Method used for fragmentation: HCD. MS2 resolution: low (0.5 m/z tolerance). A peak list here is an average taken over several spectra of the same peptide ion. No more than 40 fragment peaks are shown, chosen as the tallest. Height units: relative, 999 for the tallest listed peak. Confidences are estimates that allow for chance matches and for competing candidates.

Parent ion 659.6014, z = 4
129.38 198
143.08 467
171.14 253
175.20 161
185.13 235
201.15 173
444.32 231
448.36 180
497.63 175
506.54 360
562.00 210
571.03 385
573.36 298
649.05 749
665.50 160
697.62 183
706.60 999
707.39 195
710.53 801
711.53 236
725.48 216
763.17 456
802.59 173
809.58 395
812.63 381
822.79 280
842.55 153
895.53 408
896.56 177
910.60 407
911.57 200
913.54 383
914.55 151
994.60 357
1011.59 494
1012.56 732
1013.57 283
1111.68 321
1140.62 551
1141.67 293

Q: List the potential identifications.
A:
1. AVASAHQFTVVIDGVETTVHEGVLR, probability 99%

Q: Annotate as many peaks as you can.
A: 175.20 = y1, 444.32 = y4, 573.36 = y5, 710.53 = y6, 809.58 = y7, 910.60 = y8, 1011.59 = y9, 1140.62 = y10, 571.03 = y10++, 649.05 = y12++, 706.60 = y13++, 763.17 = y14++, 812.63 = y15++, 822.79 = y23+++, 171.14 = b2, 665.50 = b7, 913.54 = b9, 1012.56 = b10, 1111.68 = b11, 697.62 = y13-H2O++, 895.53 = b9-H2O, 143.08 = a2, 994.60 = b10-H2O or y9-NH3, 711.53 = y6 M+1, 896.56 = b9-H2O M+1, 911.57 = y8 M+1, 914.55 = b9 M+1, 1013.57 = b10 M+1, 1141.67 = y10 M+1

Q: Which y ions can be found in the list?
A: y1, y4, y5, y6, y7, y8, y9, y10, y12, y13, y14, y15 and y23.

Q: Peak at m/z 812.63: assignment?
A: m/z 812.63 corresponds to y15++, i.e. the last 15 residues (VIDGVETTVHEGVLR), charge 2+.

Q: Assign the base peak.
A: The peak at m/z 706.60 is y13++: the last 13 residues (DGVETTVHEGVLR), charge 2+.

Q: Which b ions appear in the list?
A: b2, b7, b9, b10 and b11.